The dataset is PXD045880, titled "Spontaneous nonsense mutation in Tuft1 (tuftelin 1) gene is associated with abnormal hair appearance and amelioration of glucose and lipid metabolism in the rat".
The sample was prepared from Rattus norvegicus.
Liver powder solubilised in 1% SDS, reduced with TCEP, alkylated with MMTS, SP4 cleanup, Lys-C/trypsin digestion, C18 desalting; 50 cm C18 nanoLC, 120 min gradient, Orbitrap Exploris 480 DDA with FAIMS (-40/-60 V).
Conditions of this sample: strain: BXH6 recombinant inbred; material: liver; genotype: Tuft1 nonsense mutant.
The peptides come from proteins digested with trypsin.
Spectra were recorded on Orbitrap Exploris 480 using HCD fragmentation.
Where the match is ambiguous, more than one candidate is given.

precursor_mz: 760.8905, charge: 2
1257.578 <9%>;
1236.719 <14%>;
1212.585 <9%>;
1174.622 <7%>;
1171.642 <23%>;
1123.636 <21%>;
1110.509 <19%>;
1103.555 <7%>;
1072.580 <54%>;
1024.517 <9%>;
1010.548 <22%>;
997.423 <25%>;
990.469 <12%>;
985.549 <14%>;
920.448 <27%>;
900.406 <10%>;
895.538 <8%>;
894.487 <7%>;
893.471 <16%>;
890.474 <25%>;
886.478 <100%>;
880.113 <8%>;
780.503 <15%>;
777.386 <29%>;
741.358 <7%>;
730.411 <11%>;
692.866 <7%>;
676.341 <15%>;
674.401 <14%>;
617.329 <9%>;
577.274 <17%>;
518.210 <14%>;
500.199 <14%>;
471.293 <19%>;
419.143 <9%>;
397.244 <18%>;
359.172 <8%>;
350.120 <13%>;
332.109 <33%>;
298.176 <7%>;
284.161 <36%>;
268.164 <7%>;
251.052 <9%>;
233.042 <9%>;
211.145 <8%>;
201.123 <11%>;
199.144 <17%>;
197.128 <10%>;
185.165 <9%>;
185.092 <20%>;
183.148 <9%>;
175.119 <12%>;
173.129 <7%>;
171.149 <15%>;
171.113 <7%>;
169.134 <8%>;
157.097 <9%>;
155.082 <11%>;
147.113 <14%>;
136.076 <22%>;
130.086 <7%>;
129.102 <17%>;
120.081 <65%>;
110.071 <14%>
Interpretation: C(+45.99)TVVSVPDSLLWR, firm, 99%
Theoretical neutral mass: 1519.7527 Da; Precursor mass error: +9.0 ppm; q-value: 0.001; Organism: Rattus norvegicus; Order not fixed by the main ion series: C1-T2, P7-D8, S9-W12
Peak annotations:
1257.578 <9%> "none";
1236.719 <14%> "none";
1212.585 <9%> "none";
1174.622 <7%> "none";
1171.642 <23%> "y10";
1123.636 <21%> "none";
1110.509 <19%> "none";
1103.555 <7%> "none";
1072.580 <54%> "y9";
1024.517 <9%> "none";
1010.548 <22%> "none";
997.423 <25%> "none";
990.469 <12%> "none";
985.549 <14%> "y8";
920.448 <27%> "none";
900.406 <10%> "none";
895.538 <8%> "none";
894.487 <7%> "none";
893.471 <16%> "none";
890.474 <25%> "none";
886.478 <100%> "y7";
880.113 <8%> "none";
780.503 <15%> "none";
777.386 <29%> "none";
741.358 <7%> "none";
730.411 <11%> "none";
692.866 <7%> "none";
676.341 <15%> "none";
674.401 <14%> "y5";
617.329 <9%> "none";
577.274 <17%> "none";
518.210 <14%> "b5-H2O";
500.199 <14%> "none";
471.293 <19%> "none";
419.143 <9%> "none";
397.244 <18%> "none";
359.172 <8%> "none";
350.120 <13%> "b3";
332.109 <33%> "b3-H2O";
298.176 <7%> "none";
284.161 <36%> "internal SVP";
268.164 <7%> "none";
251.052 <9%> "b2";
233.042 <9%> "b2-H2O";
211.145 <8%> "none";
201.123 <11%> "none";
199.144 <17%> "none";
197.128 <10%> "none";
185.165 <9%> "none";
185.092 <20%> "none";
183.148 <9%> "none";
175.119 <12%> "y1";
173.129 <7%> "none";
171.149 <15%> "none";
171.113 <7%> "none";
169.134 <8%> "none";
157.097 <9%> "none";
155.082 <11%> "none";
147.113 <14%> "none";
136.076 <22%> "none";
130.086 <7%> "none";
129.102 <17%> "none";
120.081 <65%> "none";
110.071 <14%> "none"